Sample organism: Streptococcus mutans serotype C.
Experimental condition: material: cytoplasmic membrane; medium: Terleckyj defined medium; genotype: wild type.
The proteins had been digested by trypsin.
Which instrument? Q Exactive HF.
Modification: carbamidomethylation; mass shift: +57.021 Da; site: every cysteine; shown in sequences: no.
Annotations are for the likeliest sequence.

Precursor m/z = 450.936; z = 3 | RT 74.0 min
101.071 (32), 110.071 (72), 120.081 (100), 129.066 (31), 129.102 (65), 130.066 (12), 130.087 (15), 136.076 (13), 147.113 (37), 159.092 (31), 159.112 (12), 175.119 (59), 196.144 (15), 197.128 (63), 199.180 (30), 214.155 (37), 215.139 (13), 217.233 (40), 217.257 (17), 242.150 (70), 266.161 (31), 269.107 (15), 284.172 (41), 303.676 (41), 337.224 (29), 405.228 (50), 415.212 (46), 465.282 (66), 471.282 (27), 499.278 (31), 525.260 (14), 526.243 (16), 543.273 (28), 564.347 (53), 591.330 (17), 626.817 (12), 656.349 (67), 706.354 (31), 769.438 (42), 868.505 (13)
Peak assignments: 110.071 = imm H; 242.150 = b2; 656.349 = y5; 465.282 = b4-18; 129.102 = y1-18; 564.347 = b5-18; 415.212 = y3; 769.438 = y6; 284.172 = y2; 147.113 = y1; 214.155 = a2; 101.071 = a1; 266.161 = y2-18; 337.224 = b3-18; 543.273 = y4; 526.243 = y4-17; 130.087 = y1-17; 269.107 = int MH; 525.260 = y4-18; 868.505 = y7
Peptide call: QIIQVLLQMHK
Match confidence: confident
Could also be: none
Formula: C61H107N17O15S
Matched intensity: 55%
Bond coverage: 8 of 10
Source protein: Phosphotransferase family protein (IGS65_005795, A0AAX1K1D4)
Species: Streptococcus mutans
Order not shown by the fragments: Q1-I2, I3-Q4
Apparently also in the isolation window: RVGWFDSVVMR (3+), giving 175.119 = y1; 405.228 = y3; 499.278 = b4; 591.330 = y5; 706.354 = y6